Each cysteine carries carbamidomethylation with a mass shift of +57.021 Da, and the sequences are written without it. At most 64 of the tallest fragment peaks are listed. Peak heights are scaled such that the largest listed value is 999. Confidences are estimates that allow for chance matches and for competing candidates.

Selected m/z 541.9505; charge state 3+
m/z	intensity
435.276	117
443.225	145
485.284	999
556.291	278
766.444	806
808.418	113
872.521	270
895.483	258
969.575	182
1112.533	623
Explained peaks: y3 at 443.23; y6 at 766.44; y7 at 895.48; y9 at 1112.53
Peptide matches: {"LIADVGCEPILHMR": "fairly high"}
PTMs: only the fixed ones
Formula: C70H118N20O20S2
Precursor error: +1.5 ppm
Intensity explained: 48%
Bond coverage: 4 of 13
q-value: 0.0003
Neutral mass: 1622.830 Da
Order not fixed by the main ion series: L1-V5, G6-C7, P9-L11, H12-R14

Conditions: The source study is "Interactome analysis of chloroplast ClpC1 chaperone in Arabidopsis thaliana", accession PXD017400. Species: Arabidopsis thaliana. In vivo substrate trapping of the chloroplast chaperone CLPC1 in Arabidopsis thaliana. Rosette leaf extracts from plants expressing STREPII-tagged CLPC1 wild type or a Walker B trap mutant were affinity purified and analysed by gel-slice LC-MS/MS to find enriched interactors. Conditions of this sample: material: rosette leaf, StrepTactin affinity eluate. Proteins were proteolysed with trypsin. Mass spectrometer: Q Exactive.